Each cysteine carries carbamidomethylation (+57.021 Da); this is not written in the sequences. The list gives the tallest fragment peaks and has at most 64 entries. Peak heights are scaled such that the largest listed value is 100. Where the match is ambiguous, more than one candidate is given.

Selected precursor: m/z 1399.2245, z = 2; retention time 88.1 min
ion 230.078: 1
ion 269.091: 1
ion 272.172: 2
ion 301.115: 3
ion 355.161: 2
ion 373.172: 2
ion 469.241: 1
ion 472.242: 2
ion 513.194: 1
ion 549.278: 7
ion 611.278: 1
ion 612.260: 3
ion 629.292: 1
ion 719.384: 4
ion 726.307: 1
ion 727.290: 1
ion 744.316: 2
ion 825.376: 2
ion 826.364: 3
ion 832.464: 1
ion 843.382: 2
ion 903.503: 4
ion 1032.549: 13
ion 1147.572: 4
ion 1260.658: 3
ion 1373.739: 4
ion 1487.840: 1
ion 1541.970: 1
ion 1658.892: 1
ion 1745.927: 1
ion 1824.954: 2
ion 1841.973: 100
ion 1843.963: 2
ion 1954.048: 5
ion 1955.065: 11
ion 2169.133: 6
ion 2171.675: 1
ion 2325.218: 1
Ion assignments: 230.078 -> b2 | 272.172 -> y2 | 301.115 -> b3 | 373.172 -> TGVD internal | 469.241 -> PSGNI internal | 513.194 -> b6-17 | 549.278 -> y5 | 611.278 -> b7-18 | 612.260 -> b7-17 | 629.292 -> b7 | 719.384 -> y7 | 726.307 -> b8-18 | 727.290 -> b8-17 | 744.316 -> b8 | 825.376 -> b9-18 | 826.364 -> b9-17 | 832.464 -> y8 | 843.382 -> b9 | 903.503 -> y9 | 1032.549 -> y10 | 1147.572 -> y11 | 1260.658 -> y12 | 1373.739 -> y13 | 1824.954 -> y18-17 | 1841.973 -> y18 | 1955.065 -> y19 | 2169.133 -> y21 | 2325.218 -> y23
Likeliest peptide: DNAATGVDVIPSGNILLDEALGIGGYPR - 0.99
PTMs: none
Molecular formula: C122H197N33O42
Error: +1.8 ppm
Share of listed intensity explained: 91%
Backbone bonds with an ion: 16 of 27

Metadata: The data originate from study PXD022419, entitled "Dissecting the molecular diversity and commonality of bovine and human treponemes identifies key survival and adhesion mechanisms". Protein cleavage by trypsin. For these measurements the instrument was Q Exactive.